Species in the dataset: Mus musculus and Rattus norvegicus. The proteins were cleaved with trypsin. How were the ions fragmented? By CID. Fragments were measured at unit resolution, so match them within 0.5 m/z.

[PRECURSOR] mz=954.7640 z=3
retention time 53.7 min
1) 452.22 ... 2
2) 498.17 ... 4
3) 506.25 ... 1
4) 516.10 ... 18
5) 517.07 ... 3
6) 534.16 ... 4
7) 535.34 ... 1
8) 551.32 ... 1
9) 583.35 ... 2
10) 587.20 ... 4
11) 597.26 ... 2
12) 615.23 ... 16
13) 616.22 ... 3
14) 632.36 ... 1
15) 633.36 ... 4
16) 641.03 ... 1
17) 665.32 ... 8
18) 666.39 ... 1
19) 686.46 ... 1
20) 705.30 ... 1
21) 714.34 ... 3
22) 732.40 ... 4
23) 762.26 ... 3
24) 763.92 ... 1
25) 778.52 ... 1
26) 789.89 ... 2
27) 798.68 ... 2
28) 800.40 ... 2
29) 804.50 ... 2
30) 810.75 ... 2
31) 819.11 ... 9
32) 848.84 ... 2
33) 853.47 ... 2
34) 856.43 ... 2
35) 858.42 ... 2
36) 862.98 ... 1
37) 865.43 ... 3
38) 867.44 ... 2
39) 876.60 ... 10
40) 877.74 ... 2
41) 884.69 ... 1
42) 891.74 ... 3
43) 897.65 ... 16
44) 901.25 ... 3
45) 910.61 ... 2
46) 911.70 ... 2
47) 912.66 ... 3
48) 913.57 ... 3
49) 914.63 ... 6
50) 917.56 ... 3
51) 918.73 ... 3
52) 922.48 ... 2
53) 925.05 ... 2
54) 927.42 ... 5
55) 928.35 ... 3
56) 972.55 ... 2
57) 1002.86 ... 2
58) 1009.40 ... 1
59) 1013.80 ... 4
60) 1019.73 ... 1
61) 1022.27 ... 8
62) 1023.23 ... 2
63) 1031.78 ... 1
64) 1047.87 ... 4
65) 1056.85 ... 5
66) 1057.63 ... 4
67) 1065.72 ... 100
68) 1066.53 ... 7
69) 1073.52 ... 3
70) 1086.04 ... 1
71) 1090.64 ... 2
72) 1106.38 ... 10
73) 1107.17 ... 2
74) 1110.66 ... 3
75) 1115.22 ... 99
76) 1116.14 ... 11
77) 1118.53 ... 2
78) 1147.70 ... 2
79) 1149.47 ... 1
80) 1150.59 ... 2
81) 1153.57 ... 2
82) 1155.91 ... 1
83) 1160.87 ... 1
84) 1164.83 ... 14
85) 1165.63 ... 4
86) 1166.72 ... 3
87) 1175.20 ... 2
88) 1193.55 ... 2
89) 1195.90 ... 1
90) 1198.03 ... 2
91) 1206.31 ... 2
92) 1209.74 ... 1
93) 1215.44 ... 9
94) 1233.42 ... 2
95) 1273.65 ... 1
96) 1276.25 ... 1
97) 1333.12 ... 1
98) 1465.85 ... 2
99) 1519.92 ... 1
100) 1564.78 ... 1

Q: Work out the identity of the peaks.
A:
| m/z | ion |
|---|---|
| 665.32 | y5 |
| 865.43 | y7 +SL |
| 583.35 | y9(2+) +YH |
| 819.11 | y13(2+) |
| 876.60 | y14(2+) +D |
| 1022.27 | y16(2+) +QY |
| 1065.72 | y17(2+) +S |
| 1115.22 | y18(2+) +V |
| 1164.83 | y19(2+) +V |
| 1215.44 | y20(2+) +T |
| 1106.38 | y18-18(2+) or y18-17(2+) |
| 666.39 | y5+i |

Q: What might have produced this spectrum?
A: QSSMTVVSQYDNLEDYHSLPQHQR, fairly high

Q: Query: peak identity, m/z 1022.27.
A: m/z 1022.27 is identified as y16(2+), representing the last 16 residues (QYDNLEDYHSLPQHQR), charge 2+.

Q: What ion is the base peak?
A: m/z 1065.72 is labelled y17(2+), which refers to the last 17 residues (SQYDNLEDYHSLPQHQR), charge 2+.

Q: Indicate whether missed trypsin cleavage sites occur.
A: No missed cleavages.

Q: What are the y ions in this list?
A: y5, y7, y9, y13, y14, y16, y17, y18, y19 and y20.